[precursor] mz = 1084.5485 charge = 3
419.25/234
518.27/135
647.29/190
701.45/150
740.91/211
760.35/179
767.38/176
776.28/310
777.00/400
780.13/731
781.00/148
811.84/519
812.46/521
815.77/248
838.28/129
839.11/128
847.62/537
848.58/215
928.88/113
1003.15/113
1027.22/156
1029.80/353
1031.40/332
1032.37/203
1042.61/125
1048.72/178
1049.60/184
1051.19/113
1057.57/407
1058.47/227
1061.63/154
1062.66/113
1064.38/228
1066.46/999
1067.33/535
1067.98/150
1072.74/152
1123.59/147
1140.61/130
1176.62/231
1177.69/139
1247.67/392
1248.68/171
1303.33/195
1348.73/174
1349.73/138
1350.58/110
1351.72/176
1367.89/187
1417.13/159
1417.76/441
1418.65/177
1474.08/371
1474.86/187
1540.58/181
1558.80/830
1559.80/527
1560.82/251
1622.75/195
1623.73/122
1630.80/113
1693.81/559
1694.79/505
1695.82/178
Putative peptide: SGTGPAGPAAGTGVQAAEAAAPLTADSDVLEVLMR
Estimated confidence: good
Formula: C137H227N39O50S; Calculated monoisotopic mass: 3250.6140 Da; Error: +3.0 ppm; Intensity explained: 53%; Backbone bonds with an ion: 15 of 34; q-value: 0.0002; Protein: Small ribosomal subunit protein uS7 domain-containing protein (CHLRE_14g618700v5, A0A2K3CXT8); Location: 149-183; Protein's organism: Chlamydomonas reinhardtii; Order taken from the database: S1-A10, G11-A17, P22-L23, S27-V29, M34-R35
Fragment annotation: 419.25 y3; 518.27 y4; 647.29 y5; 760.35 y6; 1061.63 y9; 1176.62 y10; 1247.67 y11; 1348.73 y12; 1558.80 y14; 780.13 y14^2; 767.38 b10; 1351.72 b17; 740.91 b18^2; 776.28 b19^2; 1622.75 b20; 811.84 b20^2; 1693.81 b21; 847.62 b21^2; 1003.15 b24^2; 1303.33 b30^2; 1367.89 b31^2; 1417.13 b32^2; 1474.08 b33^2; 1029.80 b25-H2O^2; 1062.66 y9 isotope; 1177.69 y10 isotope; 1248.68 y11 isotope; 1349.73 y12 isotope; 1559.80 y14 isotope; 1623.73 b20 isotope; 1694.79 b21 isotope

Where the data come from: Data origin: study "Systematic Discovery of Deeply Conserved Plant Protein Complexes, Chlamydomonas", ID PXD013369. The sample was sourced from Chlamydomonas reinhardtii. The sample: run type: fraction series; strain: UTEX 2337 (cell wall-less); material: whole cells; extract: nuclear extract (CelLytic PN kit); method: size exclusion fractionation (BioSep-SEC-s4000), Orbitrap Fusion; fraction: 14. Digestion of the proteins employed trypsin. Fragment masses are of low resolution, good to about 0.5 m/z.